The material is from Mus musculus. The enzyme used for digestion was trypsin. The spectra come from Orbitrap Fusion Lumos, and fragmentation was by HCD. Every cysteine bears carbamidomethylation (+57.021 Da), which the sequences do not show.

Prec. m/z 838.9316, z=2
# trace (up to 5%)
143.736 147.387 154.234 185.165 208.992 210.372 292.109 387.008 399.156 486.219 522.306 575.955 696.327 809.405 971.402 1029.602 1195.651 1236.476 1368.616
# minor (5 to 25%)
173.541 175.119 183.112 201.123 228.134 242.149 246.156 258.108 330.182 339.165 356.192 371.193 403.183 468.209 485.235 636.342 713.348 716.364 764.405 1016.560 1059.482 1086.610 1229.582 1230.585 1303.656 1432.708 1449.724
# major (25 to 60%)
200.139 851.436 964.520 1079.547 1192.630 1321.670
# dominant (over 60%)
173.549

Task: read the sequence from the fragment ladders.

Since the precursor at m/z 838.9316 has charge 2+, its neutral mass is 1675.849 Da.

y series, C-terminal residue first, counted from water plus a proton (19.018):
y1 175.119: +156.101 = R
y2 246.156: +71.037 = A
y4 522.306: +276.150 = a mass that would fit L/I + Y
y5 636.342: +114.036 = N
y6 764.405: +128.063 = Q
y7 851.436: +87.031 = S
y8 964.520: +113.084 = L/I
y9 1079.547: +115.027 = D
y10 1192.630: +113.083 = L/I
y11 1321.670: +129.040 = E
y12 1449.724: +128.054 = Q
End of the y ladder to MH+: 227.13 = a mass that would fit A + R, or L/I + N, or Q + V

b series | from N-terminus | start H+ (1.007):
b2 228.134: +227.127 = a mass that would fit A + R, or L/I + N, or Q + V
b3 356.192: +128.058 = Q
b4 485.235: +129.043 = E
b6 713.348: +228.113 = a mass that would fit D + L/I, or E + V, or M + P

From these steps alone: (227.127 Da)QELDLSQN(276.150 Da)AR. Each L may be isoleucine.

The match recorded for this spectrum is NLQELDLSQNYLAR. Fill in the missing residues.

The gap of 227.127 is NL, calculated 227.127.
The gap of 276.150 is YL, calculated 276.147.
Peptide mass: 1675.853 Da (calculated).

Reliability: 99%
Ions assigned: y1 (175.119), y2 (246.156), y4 (522.306), y5 (636.342), y6 (764.405), y7 (851.436), y8 (964.520), y9 (1079.547), y10 (1192.630), y11 (1321.670), y12 (1449.724), b2 (228.134), b3 (356.192), b4 (485.235), b6 (713.348), y11-18 (1303.656), y12-17 (1432.708), y12-18^2 (716.364), b3-17 (339.165), b4-17 (468.209), b7-17 (809.405), a2 (200.139), internal LS-18 (183.112), internal LS (201.123), internal LQ (242.149), internal QE (258.108), internal LQE (371.193), internal QELD (486.219)